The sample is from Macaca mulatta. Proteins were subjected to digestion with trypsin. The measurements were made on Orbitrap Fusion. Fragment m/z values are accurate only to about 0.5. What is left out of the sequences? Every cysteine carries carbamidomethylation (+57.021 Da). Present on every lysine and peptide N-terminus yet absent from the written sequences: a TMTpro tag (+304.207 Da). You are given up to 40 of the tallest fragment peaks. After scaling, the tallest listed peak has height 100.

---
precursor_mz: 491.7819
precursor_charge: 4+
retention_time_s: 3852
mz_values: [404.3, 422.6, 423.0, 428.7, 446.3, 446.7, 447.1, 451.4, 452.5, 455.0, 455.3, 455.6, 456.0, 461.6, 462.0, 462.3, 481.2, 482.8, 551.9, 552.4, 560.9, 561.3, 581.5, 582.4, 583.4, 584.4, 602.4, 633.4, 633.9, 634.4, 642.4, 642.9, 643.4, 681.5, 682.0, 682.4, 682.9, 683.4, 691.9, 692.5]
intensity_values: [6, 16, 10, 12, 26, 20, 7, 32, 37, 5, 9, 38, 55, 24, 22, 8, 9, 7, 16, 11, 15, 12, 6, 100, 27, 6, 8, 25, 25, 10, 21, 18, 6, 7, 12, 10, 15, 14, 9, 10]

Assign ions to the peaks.
| m/z | ion |
|---|---|
| 404.3 | b1 |
| 451.4 | y1 |
| 560.9 | b7++ |
| 582.4 | y2 |
| 583.4 | y2 13C |
| 602.4 | b3 |
| 633.4 | y7++ or b8-H2O++ |
| 642.4 | b8++ |
| 682.0 | y8++ |
| 691.9 | b9++ |

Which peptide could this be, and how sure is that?
VPTPHFHYVMK 0.99

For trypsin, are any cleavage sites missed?
No missed cleavages.

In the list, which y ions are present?
y1, y2 and y8.